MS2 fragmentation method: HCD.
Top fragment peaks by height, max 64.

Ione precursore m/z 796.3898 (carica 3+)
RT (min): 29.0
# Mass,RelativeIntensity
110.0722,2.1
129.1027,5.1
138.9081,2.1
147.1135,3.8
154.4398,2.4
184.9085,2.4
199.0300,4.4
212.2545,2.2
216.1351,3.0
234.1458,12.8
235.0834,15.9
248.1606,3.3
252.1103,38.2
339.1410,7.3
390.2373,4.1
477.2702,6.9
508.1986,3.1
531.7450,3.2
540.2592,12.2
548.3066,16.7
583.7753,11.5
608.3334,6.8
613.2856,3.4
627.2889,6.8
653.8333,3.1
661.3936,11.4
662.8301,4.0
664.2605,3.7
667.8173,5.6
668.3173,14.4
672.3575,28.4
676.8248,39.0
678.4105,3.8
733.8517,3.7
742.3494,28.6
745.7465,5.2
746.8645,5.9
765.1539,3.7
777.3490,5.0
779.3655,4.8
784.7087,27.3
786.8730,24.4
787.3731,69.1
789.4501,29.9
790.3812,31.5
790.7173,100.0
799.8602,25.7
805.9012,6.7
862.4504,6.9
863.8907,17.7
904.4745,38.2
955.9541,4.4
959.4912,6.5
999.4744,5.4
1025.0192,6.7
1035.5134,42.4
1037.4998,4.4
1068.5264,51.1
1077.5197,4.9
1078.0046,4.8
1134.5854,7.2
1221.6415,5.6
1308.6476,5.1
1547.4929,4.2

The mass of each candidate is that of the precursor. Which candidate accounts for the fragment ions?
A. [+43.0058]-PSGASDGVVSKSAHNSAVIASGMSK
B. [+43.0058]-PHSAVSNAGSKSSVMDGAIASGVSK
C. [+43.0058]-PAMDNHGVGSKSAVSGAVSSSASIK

B
Matched b and y ions stand at 3 for A, 21 for B and 1 for C.

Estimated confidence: high, 90%
Assignments: 110.0722 [imm(H)], 129.1027 [y1-H2O], 147.1135 [y1], 216.1351 [y2-H2O], 234.1458 [y2], 390.2373 [y4], 477.2702 [y5], 531.7450 [b11-NH3²⁺], 540.2592 [b11²⁺], 548.3066 [y6], 583.7753 [b12²⁺], 627.2889 [b13²⁺], 661.3936 [y7], 667.8173 [b14-H2O²⁺], 668.3173 [b14-NH3²⁺], 676.8248 [b14²⁺], 733.8517 [b15-NH3²⁺], 742.3494 [b15²⁺], 789.4501 [y9], 790.3812 [precursor-H2O³⁺], 790.7173 [precursor-NH3³⁺], 799.8602 [b16²⁺], 863.8907 [b18²⁺], 904.4745 [y10], 955.9541 [b20²⁺], 999.4744 [b21²⁺], 1035.5134 [y11], 1068.5264 [b23-H2O²⁺], 1077.5197 [b23²⁺], 1134.5854 [y12], 1308.6476 [y14]